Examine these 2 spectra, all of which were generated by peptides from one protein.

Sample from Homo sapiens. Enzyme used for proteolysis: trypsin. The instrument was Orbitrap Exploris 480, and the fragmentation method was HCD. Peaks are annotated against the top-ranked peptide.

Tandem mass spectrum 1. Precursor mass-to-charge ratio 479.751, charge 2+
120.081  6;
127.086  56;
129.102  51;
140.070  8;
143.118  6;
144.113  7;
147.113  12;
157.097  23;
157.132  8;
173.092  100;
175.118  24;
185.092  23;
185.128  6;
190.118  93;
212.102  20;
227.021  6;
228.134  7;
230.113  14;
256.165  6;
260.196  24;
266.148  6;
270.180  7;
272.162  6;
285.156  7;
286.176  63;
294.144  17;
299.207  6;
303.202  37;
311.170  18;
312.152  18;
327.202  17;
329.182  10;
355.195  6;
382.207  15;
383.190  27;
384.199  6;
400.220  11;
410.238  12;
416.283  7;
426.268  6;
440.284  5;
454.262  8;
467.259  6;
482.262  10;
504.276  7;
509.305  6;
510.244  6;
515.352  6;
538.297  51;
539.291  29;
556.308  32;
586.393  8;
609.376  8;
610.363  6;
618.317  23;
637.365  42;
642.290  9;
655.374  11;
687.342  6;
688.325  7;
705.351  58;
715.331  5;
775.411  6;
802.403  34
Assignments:
175.118  y1 +R
504.276  y4 +TLD
618.317  y5 +N
705.351  y6 +S
802.403  y7 +P
157.097  b1 +(carb)-L
687.342  y6-H2O
688.325  y6-NH3
129.102  a1
Matches: {"(carb)-LPSNTLDR": "very likely"}

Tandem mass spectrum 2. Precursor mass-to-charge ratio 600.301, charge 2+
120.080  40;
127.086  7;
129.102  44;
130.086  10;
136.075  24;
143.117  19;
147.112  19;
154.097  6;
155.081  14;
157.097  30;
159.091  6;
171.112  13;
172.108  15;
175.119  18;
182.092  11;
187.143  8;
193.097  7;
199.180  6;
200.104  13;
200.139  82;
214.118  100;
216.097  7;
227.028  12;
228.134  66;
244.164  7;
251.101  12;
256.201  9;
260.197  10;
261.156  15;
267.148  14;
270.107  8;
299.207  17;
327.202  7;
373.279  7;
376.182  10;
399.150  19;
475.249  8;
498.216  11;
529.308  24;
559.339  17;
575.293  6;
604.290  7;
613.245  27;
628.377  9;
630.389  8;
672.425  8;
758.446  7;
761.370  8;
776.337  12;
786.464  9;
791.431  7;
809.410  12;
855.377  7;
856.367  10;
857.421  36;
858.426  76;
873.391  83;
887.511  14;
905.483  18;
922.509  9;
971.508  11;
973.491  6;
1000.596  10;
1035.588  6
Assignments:
147.112  y1 +K
261.156  y2 +N
376.182  y3 +D
475.249  y4 +V
604.290  y5 +E
776.337  y7 +GD
873.391  y8 +P
157.097  b1 +(carb)-L
214.118  b2 +G
327.202  b3 +L
130.086  y1-NH3
855.377  y8-H2O
856.367  y8-NH3
129.102  a1
299.207  a3
270.107  internal PGD
399.150  internal PGDE
498.216  internal PGDEV
613.245  internal PGDEVD
Matches: {"(carb)-LGLPGDEVDNK": "very likely"}

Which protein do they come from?
DNA-dependent protein kinase catalytic subunit (PRKDC, P78527).